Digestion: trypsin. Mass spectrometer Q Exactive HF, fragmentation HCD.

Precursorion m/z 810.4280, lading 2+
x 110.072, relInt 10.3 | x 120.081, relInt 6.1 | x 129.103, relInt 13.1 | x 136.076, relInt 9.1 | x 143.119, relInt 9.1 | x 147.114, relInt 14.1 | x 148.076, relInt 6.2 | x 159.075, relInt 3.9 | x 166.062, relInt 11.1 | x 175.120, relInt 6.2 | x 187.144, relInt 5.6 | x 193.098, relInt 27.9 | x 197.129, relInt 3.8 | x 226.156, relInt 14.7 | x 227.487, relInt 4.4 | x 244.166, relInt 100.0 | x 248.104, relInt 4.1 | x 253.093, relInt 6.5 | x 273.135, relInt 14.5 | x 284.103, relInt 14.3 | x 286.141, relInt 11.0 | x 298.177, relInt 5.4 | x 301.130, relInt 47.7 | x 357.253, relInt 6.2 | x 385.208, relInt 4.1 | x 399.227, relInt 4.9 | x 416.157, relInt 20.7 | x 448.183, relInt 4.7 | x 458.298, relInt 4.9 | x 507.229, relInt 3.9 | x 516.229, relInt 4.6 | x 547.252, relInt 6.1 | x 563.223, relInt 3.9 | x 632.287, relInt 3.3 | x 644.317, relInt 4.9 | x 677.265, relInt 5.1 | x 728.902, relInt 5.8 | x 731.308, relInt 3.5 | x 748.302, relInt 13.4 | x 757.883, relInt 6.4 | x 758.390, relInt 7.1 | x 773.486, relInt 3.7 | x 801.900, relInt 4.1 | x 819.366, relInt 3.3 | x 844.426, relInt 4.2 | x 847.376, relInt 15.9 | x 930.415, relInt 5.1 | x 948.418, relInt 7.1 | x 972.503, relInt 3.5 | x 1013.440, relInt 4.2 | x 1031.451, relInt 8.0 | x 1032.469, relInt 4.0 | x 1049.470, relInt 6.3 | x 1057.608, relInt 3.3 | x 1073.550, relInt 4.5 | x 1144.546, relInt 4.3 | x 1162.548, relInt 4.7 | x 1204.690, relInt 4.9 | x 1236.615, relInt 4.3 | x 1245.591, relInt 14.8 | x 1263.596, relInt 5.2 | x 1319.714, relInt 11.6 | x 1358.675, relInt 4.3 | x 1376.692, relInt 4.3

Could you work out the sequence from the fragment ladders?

Since the precursor at m/z 810.4280 has charge 2+, its neutral mass is 1618.841 Da.

The y ladder begins at 19.018 (water plus a proton) and is read from the C-terminus:
y1 147.114: +128.096 = K
y2 244.166: +97.052 = P
y3 357.253: +113.087 = L/I
y4 458.298: +101.045 = T
y? 773.486: +315.188 = an unread stretch
y? 1204.690: +431.204 = an unread stretch
y? 1319.714: +115.024 = D
End of the y ladder to MH+: 300.13 = a gap consistent with H + Y, or N + W

With a proton (1.007) as the starting point, the b ladder from the N-terminus reads:
b2 301.130: +300.123 = a gap consistent with H + Y, or N + W
b3 416.157: +115.027 = D
b4 563.223: +147.066 = F
b5 677.265: +114.042 = N
b6 748.302: +71.037 = A
b7 847.376: +99.074 = V
b8 948.418: +101.042 = T
b9 1049.470: +101.052 = T
b10 1162.548: +113.078 = L/I
b11 1263.596: +101.048 = T
b12 1376.692: +113.096 = L/I
Beyond the last b ion, up to the whole peptide (MH+, less water): 225.15 = a gap consistent with K + P

These singly charged ions give only part of the sequence: {300.123}DFNAVTTLTLPK. I and L are not distinguished.

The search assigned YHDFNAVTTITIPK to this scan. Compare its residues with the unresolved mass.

YH weighs 300.122, for the gap of 300.123.
Peptide mass: 1618.836 Da (calculated).

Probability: 0.99
Marked peaks:
y1 147.114
y2 244.166
y3 357.253
y4 458.298
y7 773.486
y10 1057.608
y11 1204.690
y12 1319.714
y13++ 728.902
b2 301.130
b3 416.157
b4 563.223
b5 677.265
b6 748.302
b7 847.376
b8 948.418
b9 1049.470
b10 1162.548
b11 1263.596
b12 1376.692
y1-H2O 129.103
y2-H2O 226.156
b8-H2O 930.415
b9-H2O 1031.451
b9-H2O++ 516.229
b10-H2O 1144.546
b11-H2O 1245.591
b12-H2O 1358.675
a2 273.135
parent-NH3++ 801.900
internal HD 253.093
internal DFNA 448.183
imm. H 110.072
imm. F 120.081
imm. Y 136.076